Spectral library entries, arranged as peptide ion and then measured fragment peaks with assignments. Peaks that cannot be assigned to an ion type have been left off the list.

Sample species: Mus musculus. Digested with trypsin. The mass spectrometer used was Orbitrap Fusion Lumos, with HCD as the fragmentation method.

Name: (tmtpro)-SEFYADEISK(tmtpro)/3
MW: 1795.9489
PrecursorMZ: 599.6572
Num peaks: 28
102.055 6 imm(E)
120.081 6 imm(F)
136.076 45 imm(Y)
187.072 6 internal AD
201.124 2 internal IS
217.082 3 internal DE-CO
235.108 3 internal YA
245.077 15 internal DE
269.680 2 y2++
305.215 5 intact tag
316.115 4 internal ADE
350.135 8 internal YAD
392.247 4 b1
451.321 29 y1
521.290 22 b2
538.353 100 y2
640.363 9 a3
650.349 3 b3-H2O
651.437 18 y3
668.359 76 b3
780.479 3 y4
803.428 7 a4
831.423 33 b4
895.508 4 y5
902.460 15 b5
1017.487 27 b6
1118.534 4 a7
1146.530 23 b7
Certainty: secure, 99%

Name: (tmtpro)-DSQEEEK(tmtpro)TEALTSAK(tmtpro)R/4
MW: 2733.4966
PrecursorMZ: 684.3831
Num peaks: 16
175.119 75 y1
305.215 54 intact tag
420.242 74 b1
525.835 43 y7++
635.331 27 b3
679.878 24 precursor-H2O++++
680.130 35 precursor-NH3++++
680.381 43 precursor-NH3++++ iso1
764.375 31 b4
772.429 68 y15+++
842.923 33 b9++
854.130 100 b15+++
866.542 27 y5
878.454 23 b10++
893.419 31 b5
979.625 28 y6
Certainty: secure, 99%

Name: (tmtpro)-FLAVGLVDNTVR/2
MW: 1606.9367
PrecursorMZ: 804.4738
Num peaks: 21
120.081 11 imm(F)
175.119 35 y1
274.187 6 y2
305.214 20 intact tag
424.289 21 a1
452.283 55 b1
472.251 14 y4-NH3
489.278 100 y4
537.375 7 a2
565.368 34 b2
604.305 5 y5
636.405 30 b3
735.474 17 b4
792.493 23 b5
873.478 20 y8
905.579 19 b6
972.547 12 y9
1004.644 6 b7
1043.582 26 y10
1119.674 8 b8
1156.669 25 y11
Certainty: secure, 99%